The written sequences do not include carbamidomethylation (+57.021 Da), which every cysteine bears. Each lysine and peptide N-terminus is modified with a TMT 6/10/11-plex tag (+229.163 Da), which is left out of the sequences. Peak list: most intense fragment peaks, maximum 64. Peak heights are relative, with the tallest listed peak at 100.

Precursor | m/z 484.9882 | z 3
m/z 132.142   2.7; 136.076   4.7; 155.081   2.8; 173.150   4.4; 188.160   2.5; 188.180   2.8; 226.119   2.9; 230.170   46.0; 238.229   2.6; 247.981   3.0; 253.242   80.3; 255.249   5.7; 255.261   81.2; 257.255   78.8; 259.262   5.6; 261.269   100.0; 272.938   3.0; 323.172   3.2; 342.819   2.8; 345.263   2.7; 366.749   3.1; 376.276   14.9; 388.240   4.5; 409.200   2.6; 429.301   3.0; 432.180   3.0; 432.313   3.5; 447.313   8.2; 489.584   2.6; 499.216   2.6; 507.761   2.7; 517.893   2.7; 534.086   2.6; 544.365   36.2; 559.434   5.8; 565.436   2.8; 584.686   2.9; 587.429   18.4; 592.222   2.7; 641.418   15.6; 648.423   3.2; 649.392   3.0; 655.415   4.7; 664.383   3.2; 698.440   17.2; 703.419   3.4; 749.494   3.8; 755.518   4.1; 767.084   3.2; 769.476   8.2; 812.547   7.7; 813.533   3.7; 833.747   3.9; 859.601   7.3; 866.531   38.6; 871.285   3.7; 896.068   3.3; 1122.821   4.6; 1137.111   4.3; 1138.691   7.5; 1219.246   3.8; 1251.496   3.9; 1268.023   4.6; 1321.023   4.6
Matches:
1. KPAGPPAK [99%]
Chemical formula: C59[13C]12H120N13[15N]3O15; Precursor mass error: -0.3 ppm; Protein: High mobility group protein B1 (MGAL_10B077304, A0A8B6H1K1); Residues: 172-179
What each peak is: intact tag = 230.17, y7 = 866.53, y3 = 544.37, b1 = 587.43, y5 = 698.44, y4 = 641.42, y1 = 376.28, y6 = 769.48, y2 = 447.31, a1 = 559.43, b3 = 755.52, internal PAGP = 323.17, y2-H2O = 429.30, internal PAG = 226.12

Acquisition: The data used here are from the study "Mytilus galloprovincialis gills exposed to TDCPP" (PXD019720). organism=Mytilus galloprovincialis. Sample details: run type: fraction series; material: gills; mixed conditions: control, solvent control (acetone) and TDCPP 10 µg/L at 7 and 28 days; extract: high pH reversed-phase peptide fraction; fraction: fraction 7. Enzyme used for proteolysis: trypsin. Instrument | LTQ Orbitrap Elite.